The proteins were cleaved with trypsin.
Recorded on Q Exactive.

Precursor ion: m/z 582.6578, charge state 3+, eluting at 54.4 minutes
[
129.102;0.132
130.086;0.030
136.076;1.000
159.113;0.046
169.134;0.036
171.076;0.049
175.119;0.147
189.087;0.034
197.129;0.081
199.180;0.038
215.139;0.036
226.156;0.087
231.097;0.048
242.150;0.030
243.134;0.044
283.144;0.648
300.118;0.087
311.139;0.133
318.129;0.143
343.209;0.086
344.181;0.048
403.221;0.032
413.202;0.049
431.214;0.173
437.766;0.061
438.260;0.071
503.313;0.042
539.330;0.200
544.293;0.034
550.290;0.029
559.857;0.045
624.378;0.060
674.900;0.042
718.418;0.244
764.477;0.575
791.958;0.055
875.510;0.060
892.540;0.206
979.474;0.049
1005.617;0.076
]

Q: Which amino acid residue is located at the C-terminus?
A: R = arginine.

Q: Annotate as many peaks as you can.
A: y1 +R (175.12) | y3 +PA (343.21) | y5 +PV (539.33) | y7 +PK (764.48) | y8 +Q (892.54) | y9 +I (1005.62) | y9^2 (503.31) | y10^2 +L (559.86) | y11^2 +E (624.38) | y12^2 +T (674.90) | y13^2 +S (718.42) | y14^2 +F (791.96) | b2 +YF (311.14) | y8-NH3 (875.51) | y8-NH3^2 (438.26) | a2 (283.14) | PV-CO internal (169.13) | ST-H2O internal (171.08) | ST internal (189.09) | PV internal (197.13) | EL-CO internal (215.14) | PK internal (226.16) | TE internal (231.10) | IQ internal (242.15) | EL internal (243.13) | STE-H2O internal (300.12) | STE internal (318.13) | TEL internal (344.18) | STEL internal (431.21) | immonium Y (136.08)

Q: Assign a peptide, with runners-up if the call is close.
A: YFSTELIQPKPVPAR (prob. 99%)

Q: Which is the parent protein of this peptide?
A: Cysteine synthase (MXAN_0992, Q1DDM0), residues 304 to 318.

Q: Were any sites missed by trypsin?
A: There are none.

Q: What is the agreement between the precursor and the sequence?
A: Error in ppm: +0.2 (calculated m/z 582.6577).

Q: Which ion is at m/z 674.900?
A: For m/z 674.900, the assignment is y12^2: the last 12 residues (TELIQPKPVPAR), charge 2+.